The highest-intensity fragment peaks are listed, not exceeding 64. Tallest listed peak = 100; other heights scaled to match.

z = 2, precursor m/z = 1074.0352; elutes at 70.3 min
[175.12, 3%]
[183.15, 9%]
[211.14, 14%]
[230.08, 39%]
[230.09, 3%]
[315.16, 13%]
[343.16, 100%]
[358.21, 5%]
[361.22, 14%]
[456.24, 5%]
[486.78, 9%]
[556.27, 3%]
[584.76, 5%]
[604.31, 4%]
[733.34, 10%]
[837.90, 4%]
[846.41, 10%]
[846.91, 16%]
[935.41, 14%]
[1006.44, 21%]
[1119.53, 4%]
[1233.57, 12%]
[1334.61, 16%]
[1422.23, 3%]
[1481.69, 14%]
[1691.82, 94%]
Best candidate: NDLIPLFTNLASDEQDSVR
Confidence: very strong, 99%
Modifications: none | Elemental formula: C92H147N25O34 | Error: +0.8 ppm | Precursor neutral mass: 2146.056 Da
Fragment assignments: 175.12 is y1, 361.22 is y3, 604.31 is y5, 733.34 is y6, 935.41 is y8, 1006.44 is y9, 1119.53 is y10, 1233.57 is y11, 1334.61 is y12, 1481.69 is y13, 1691.82 is y15, 846.41 is y15++, 230.08 is b2, 343.16 is b3, 456.24 is b4, 837.90 is y15-NH3++, 315.16 is a3, 183.15 is int IP-CO, 211.14 is int IP, 358.21 is int PLF, 846.91 is y15++ isotope

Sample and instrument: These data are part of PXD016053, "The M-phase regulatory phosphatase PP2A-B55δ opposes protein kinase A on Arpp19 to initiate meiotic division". The material is from Xenopus laevis. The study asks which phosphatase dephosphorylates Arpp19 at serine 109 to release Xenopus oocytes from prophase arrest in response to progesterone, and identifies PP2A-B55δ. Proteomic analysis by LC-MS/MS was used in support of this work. Protease for the digest: trypsin. Mass spectrometer: Q Exactive Plus.